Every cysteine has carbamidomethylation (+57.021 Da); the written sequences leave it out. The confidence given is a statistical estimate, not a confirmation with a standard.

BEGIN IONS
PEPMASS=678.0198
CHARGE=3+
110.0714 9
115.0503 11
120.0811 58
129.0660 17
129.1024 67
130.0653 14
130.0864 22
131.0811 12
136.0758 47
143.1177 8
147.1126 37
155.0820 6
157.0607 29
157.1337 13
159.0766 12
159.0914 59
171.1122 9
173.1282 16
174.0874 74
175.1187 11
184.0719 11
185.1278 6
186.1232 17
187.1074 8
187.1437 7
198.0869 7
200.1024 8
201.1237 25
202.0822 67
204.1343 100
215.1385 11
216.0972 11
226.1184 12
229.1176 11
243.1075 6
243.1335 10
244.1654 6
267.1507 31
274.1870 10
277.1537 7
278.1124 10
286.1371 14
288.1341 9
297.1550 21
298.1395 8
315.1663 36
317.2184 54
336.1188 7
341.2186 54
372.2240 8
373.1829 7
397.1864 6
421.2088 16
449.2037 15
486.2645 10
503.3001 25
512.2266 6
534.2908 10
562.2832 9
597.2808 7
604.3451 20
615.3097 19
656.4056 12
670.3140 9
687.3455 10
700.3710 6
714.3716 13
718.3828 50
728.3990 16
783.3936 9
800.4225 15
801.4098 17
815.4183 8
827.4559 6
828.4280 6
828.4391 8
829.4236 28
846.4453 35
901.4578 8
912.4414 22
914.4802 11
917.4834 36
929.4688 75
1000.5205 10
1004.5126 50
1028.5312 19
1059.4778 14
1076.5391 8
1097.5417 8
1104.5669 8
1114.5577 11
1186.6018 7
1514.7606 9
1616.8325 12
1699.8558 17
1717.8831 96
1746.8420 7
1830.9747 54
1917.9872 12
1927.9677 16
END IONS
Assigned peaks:
y1-H2O: 129.10
y1-NH3: 130.09
int SA-CO: 131.08
int IG-CO: 143.12
y1: 147.11
int SA: 159.08
immonium W: 159.09
int IG: 171.11
int SL-CO: 173.13
a2: 174.09
b2-H2O: 184.07
y2-H2O: 186.12
y2-NH3: 187.11
int LT-CO: 187.14
int NT-H2O: 198.09
int AQ: 200.10
int SL: 201.12
b2: 202.08
y2: 204.13
int LT: 215.14
int NT: 216.10
int EV: 229.12
int QN: 243.11
int IE: 243.13
int TW: 288.13
b3-H2O: 297.16
b3-NH3: 298.14
b3: 315.17
y3: 317.22
int TDR: 373.18
y4-NH3: 486.26
y4: 503.30
y5: 604.35
b6-NH3: 670.31
b6: 687.35
y6-H2O: 700.37
y6: 718.38
b7-NH3: 783.39
b7: 800.42
y7-H2O: 828.44
y7-NH3: 829.42
y7: 846.45
b8-NH3: 912.44
y8: 917.48
b8: 929.47
y9: 1004.51
b9: 1028.53
b11: 1186.60
y14: 1616.83
y15-H2O: 1699.86
y15: 1717.88
y16: 1830.97
y17: 1917.99
First choice: NSLTDRIEVSAQNTWIGK
Posterior probability: 99%
Modified residues: none
Theoretical neutral mass: 2031.0385 Da
Cleavages seen: 16 of 17
Neutral mass: 2031.038 Da

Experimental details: Sample organism: Brachypodium distachyon. Sample details: material: leaf; health: healthy; extract: co-immunoprecipitation eluate, in-gel trypsin digest. Proteins were proteolysed with trypsin. Spectra were acquired on Q Exactive HF. Fragment m/z values are singly charged equivalents where a charge could be assigned, and as recorded otherwise.